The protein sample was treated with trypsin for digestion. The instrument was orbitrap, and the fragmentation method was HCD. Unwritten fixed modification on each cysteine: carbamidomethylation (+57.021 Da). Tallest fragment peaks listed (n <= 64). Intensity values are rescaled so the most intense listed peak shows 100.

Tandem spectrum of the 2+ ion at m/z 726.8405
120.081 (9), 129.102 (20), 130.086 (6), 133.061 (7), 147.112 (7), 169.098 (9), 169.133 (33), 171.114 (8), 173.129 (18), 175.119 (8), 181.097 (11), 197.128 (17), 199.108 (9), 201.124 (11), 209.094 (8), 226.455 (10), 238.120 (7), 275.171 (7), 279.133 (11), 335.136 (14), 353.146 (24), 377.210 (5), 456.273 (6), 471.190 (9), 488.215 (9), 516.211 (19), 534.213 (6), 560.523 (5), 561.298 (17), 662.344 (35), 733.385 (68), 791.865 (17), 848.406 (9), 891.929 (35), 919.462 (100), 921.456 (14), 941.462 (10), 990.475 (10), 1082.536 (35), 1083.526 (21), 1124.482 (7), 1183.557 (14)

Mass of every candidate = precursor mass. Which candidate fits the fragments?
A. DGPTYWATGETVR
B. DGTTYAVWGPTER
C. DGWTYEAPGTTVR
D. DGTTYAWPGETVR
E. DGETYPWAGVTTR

Best fit: A
b and y ions that find a matching peak: 8 for A, 1 for B, 1 for C, 2 for D and 2 for E.

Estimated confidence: very strong, 99%
Matched peaks: 171.11 = int(PT-CO), 173.13 = int(TV-CO), 175.12 = y1, 181.10 = int(PT-H2O), 199.11 = int(PT), 201.12 = int(TV), 353.15 = b4-H2O, 516.21 = b5-H2O, 534.21 = b5, 561.30 = y5, 662.34 = y6, 733.39 = y7, 919.46 = y8, 1082.54 = y9, 1183.56 = y10